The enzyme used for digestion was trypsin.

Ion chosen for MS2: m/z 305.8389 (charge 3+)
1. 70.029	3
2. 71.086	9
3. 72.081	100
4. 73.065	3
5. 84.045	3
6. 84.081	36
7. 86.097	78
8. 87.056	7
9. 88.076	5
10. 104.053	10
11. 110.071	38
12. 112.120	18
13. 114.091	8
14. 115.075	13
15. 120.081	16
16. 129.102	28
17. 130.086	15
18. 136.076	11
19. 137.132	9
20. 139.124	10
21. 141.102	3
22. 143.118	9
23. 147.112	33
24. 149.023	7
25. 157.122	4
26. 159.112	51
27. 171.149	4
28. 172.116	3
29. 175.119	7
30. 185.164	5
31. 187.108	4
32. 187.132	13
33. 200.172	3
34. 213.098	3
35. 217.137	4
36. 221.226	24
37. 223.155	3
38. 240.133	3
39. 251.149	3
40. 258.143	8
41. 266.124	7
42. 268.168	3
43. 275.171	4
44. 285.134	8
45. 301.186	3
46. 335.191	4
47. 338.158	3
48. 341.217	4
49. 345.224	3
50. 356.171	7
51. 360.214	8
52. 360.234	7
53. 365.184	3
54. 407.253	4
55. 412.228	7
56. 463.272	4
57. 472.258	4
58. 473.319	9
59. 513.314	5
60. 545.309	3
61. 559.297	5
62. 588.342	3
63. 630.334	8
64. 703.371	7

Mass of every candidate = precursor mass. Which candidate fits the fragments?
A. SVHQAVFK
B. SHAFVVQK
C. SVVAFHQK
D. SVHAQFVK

It's C: SVVAFHQK.

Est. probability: 0.99
Interpreted peaks: 147.112 y1+ +K; 275.171 y2+ +Q; 412.228 y3+ +H; 559.297 y4+ +F; 630.334 y5+ +A; 187.108 b2+ +SV; 129.102 y1-H2O+; 130.086 y1-NH3+; 258.143 y2-NH3+; 268.168 b3-H2O+; 159.112 a2+; 356.171 int(AFH); 72.081 imm V; 84.045 imm Q-NH3; 84.081 imm K-NH3; 110.071 imm H; 120.081 imm F